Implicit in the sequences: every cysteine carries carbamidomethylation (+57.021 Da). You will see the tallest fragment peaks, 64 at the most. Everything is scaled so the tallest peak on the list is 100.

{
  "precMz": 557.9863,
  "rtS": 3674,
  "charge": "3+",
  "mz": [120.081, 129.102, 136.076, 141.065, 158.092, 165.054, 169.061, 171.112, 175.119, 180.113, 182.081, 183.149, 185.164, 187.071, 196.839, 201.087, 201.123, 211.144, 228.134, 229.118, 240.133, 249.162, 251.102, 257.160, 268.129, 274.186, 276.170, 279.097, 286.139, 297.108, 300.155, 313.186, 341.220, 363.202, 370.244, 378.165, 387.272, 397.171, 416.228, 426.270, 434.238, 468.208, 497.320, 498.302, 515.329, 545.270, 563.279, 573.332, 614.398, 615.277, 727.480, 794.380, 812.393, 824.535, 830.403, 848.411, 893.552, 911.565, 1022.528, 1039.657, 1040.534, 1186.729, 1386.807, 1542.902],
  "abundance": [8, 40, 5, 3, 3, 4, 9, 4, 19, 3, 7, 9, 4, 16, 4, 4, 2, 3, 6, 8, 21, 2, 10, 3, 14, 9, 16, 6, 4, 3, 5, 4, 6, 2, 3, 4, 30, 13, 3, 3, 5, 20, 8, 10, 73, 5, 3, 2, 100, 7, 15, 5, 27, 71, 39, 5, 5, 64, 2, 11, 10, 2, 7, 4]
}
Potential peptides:
1. EGVEAFKSPIVQLVR | 0.99
Modifications: none | Chemical formula: C76H126N20O22 | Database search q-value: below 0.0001 | From protein: Ornithine aminotransferase (SMACR_02234, A0A8S8ZBE3) | Residues: 360-374 | Neutral mass: 1670.937 Da | Stretches of unproven order: E4-A5
Ion assignments:
ion	m/z
Imm-F	120.08
y1-17	158.09
b2-18	169.06
y1	175.12
int. PI-28	183.15
b2	187.07
int. EA	201.09
int. VE-28	201.12
int. PI	211.14
int. VQ	228.13
int. VE	229.12
y2-17	257.16
b3-18	268.13
y2	274.19
int. FK	276.17
b3	286.14
int. VEA	300.16
int. KSP	313.19
int. IVQ	341.22
int. FKS	363.20
y3-17	370.24
y3	387.27
b4-18	397.17
int. KSPI	426.27
int. AFKS	434.24
b5-18	468.21
y4-18	497.32
y4-17	498.30
y4	515.33
y5	614.40
b6-18	615.28
y6	727.48
y7	824.54
b8-18	830.40
b8	848.41
y8-18	893.55
y8	911.57
y9	1039.66
b10-18	1040.53
y10	1186.73
y12	1386.81
y14	1542.90

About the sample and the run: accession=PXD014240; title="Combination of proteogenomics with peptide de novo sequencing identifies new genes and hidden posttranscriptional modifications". Sampled organism(s): Sordaria macrospora. Sample details: strain: R19027 (wild type); genotype: wild type; genome: PRJNA391581; material: mycelium; time: 7 days; medium: BMM liquid medium; method: trypsin digestion, pH 8. Proteolytic enzyme: trypsin.